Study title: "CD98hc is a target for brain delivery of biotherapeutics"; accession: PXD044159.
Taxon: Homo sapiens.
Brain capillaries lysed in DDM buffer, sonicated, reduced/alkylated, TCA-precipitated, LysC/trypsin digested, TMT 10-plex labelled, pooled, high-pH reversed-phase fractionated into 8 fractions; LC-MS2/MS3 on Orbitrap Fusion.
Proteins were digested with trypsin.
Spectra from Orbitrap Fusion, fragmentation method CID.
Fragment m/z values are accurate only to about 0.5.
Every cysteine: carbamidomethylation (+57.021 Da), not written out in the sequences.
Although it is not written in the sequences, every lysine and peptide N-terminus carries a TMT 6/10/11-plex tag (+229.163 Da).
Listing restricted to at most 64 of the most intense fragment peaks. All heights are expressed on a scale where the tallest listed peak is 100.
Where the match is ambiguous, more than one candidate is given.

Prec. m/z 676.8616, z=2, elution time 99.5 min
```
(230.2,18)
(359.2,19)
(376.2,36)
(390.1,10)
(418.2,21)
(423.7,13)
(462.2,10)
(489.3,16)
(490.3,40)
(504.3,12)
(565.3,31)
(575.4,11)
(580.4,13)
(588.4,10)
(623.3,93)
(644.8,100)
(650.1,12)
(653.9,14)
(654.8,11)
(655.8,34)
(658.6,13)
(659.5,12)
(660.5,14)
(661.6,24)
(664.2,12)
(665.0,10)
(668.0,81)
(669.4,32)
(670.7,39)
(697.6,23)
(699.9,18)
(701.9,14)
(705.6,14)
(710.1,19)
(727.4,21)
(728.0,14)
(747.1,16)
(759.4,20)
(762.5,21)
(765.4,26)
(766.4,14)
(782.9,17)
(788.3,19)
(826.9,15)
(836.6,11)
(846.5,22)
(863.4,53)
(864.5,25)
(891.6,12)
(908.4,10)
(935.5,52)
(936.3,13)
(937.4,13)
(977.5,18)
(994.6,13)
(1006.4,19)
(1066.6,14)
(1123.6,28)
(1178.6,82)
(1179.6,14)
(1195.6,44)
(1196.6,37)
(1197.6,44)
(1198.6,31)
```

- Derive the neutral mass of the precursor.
  Applying (m/z − 1.00728) × 2 yields 1351.709 Da.

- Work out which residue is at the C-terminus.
  R, that is, arginine.

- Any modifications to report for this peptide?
  No, none to report.

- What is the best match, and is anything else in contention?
  GMFLSVAAGDR
Confidence: 0.99

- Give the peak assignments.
  y5 at 489.3, y6 at 588.4, y8 at 788.3, y9 at 935.5, y10 at 1066.6, b3 at 565.3, b5 at 765.4, b8 at 1006.4, b10 at 1178.6, b6-H2O at 846.5, a2 at 390.1, y4 or b2 at 418.2, precursor-H2O 2+ at 668.0, b5 M+1 at 766.4, b10 M+1 at 1179.6

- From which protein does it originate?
  Sushi domain-containing protein 2 (SUSD2, Q9UGT4), residues 548 to 558.